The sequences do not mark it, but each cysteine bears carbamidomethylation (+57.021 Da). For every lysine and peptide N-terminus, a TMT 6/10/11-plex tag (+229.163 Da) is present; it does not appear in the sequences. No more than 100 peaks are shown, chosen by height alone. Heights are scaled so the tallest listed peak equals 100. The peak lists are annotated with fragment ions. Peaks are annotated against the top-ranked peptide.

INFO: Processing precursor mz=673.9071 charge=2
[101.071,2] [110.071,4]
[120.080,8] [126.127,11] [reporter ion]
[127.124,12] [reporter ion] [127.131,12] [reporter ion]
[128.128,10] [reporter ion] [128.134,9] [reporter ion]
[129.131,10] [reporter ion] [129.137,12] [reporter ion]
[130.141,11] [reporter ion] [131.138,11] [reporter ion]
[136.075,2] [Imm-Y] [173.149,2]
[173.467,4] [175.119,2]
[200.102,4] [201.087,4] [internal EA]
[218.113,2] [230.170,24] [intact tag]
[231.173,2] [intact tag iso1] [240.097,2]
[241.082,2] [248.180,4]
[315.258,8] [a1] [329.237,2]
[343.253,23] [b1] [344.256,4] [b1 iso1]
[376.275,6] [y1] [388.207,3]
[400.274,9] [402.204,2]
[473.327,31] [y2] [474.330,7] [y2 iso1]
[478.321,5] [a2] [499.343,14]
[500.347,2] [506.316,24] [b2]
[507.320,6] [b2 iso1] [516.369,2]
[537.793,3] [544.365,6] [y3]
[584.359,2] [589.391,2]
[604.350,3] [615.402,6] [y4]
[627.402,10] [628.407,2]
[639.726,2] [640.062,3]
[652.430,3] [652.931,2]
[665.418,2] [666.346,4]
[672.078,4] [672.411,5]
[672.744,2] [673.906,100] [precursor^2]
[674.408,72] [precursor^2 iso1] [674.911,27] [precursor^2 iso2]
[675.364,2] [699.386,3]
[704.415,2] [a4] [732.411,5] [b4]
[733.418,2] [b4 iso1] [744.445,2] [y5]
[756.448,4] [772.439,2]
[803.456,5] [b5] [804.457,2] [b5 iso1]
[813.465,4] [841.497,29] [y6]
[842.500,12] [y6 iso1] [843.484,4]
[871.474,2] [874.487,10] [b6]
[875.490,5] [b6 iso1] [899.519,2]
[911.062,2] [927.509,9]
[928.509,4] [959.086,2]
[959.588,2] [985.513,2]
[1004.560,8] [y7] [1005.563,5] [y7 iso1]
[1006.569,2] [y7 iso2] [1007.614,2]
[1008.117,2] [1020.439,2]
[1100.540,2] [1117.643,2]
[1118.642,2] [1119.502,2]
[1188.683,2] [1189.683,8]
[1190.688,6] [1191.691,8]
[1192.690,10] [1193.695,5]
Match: LYPEAAPK
P(correct): 99%
Modifications: only the fixed ones | Calculated monoisotopic mass: 1345.8011 Da | Precursor mass error: -1.1 ppm | Matched intensity: 72% | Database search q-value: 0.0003 | Protein: Peptidyl-prolyl cis-trans isomerase-like 1 (CTHT_0059490, G0SES0) | Protein positions: 493-500 | Taxon: Chaetomium thermophilum | Measured neutral mass: 1345.800 Da | Residues whose order the peaks leave open: none

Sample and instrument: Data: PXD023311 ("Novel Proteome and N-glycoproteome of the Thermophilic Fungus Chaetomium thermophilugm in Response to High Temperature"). The sample material stems from Thermochaetoides thermophila. Sample conditions: strain: CGMCC 3.17990; material: mycelium; medium: CCM medium; time: 3 days growth; temperature: 30, 50 and 55 °C mixed in one TMT set; fraction: 6. The protein sample was treated with trypsin for digestion. These are HCD spectra acquired on Q Exactive Plus.